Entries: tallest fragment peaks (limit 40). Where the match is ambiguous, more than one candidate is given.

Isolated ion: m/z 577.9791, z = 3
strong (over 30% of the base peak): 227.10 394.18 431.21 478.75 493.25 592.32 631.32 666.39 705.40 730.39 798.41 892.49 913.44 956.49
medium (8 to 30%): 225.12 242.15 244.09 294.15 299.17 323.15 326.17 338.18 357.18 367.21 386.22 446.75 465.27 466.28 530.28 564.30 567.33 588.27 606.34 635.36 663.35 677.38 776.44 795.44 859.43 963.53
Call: GHQAVVLAPEVTVHM[Oxidation]K, confident, 99%
Mods: oxidation on M15
Formula: C76H126N22O22S
Calculated mass: 1730.9138 Da
Precursor mass error: +1.0 ppm
Share of listed intensity explained: 72%
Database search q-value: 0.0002
Source protein: UDP-glucuronosyltransferase 1-2 (Ugt1a2, P20720)
Location: 54-69
Protein's organism: Rattus norvegicus
Residues the ladder does not order: G1-Q3, M15-K16
Peaks accounted for: y2 = 294.15 | internal QAV = 299.17 | b3 = 323.15 | internal PEV = 326.17 | internal TVH = 338.18 | y6-17(2+) = 357.18 | y3-64 = 367.21 | b4 = 394.18 | y3 = 431.21 | y8-64(2+) = 446.75 | y4-64 = 466.28 | y8(2+) = 478.75 | b5 = 493.25 | y4 = 530.28 | b6 = 592.32 | y5 = 631.32 | internal PEVTVH = 663.35 | y6-64 = 666.39 | b7 = 705.40 | y6 = 730.39 | b8 = 776.44 | y7-64 = 795.44 | y7 = 859.43 | y8-64 = 892.49 | y8 = 956.49 | y9-64 = 963.53

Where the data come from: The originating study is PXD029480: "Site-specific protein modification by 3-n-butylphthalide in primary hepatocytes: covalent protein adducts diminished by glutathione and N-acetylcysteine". Organism(s): Rattus norvegicus. The study compares the hepatotoxicity of 3-n-butylphthalide and its major metabolites in primary human and rat hepatocytes, and maps covalent protein adducts formed by the reactive metabolite 3-OH-NBP. It also tests whether glutathione or N-acetylcysteine reduces these adducts. The single deposited run appears to be a control sample from rat hepatocytes. For digestion, trypsin was used. Spectrometer: Q Exactive HF-X.